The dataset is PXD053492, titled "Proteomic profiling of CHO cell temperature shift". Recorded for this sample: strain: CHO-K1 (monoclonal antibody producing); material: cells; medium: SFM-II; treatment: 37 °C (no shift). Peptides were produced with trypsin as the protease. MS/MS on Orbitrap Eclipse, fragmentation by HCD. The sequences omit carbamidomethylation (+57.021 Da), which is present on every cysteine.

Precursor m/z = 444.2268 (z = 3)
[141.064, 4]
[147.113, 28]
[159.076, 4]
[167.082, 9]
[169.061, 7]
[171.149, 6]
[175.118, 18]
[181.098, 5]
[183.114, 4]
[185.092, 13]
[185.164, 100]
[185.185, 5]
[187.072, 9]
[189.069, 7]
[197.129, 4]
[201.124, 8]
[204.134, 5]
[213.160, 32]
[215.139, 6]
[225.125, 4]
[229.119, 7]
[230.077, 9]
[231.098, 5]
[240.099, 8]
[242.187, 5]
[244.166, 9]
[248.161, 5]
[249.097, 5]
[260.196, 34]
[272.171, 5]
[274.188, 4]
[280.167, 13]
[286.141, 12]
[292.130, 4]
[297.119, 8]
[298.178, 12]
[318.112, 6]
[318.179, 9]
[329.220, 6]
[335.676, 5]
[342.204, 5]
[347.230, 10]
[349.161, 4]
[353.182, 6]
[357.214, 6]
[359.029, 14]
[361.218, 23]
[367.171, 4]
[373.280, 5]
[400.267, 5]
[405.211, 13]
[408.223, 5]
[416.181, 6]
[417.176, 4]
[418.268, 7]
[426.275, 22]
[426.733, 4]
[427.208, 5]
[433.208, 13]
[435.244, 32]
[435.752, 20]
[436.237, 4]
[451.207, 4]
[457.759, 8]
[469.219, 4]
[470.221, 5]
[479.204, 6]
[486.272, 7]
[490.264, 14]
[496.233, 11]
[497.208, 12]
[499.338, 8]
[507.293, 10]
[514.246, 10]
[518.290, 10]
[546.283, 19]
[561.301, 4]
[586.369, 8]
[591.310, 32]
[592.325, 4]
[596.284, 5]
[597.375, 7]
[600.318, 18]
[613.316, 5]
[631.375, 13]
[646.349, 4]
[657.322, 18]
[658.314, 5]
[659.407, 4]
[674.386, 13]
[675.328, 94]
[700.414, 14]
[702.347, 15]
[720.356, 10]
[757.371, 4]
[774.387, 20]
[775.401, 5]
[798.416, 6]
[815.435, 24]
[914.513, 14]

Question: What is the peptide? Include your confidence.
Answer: MGEVVDNSVRPK (prob. 0.90)

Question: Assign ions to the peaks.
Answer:
mz,ion
147.113,y1
244.166,y2
400.267,y3
499.338,y4
586.369,y5
700.414,y6
815.435,y7
408.223,y7(2+)
914.513,y8
457.759,y8(2+)
507.293,y9(2+)
600.318,y11(2+)
189.069,b2
318.112,b3
417.176,b4
798.416,y7-NH3
591.310,y11-H2O(2+)
Probably mixed in: LVEIDNGK [z=2] - y2 204.134, b2 213.160, y3 318.179, b3 342.204, y4 433.208, y6 675.328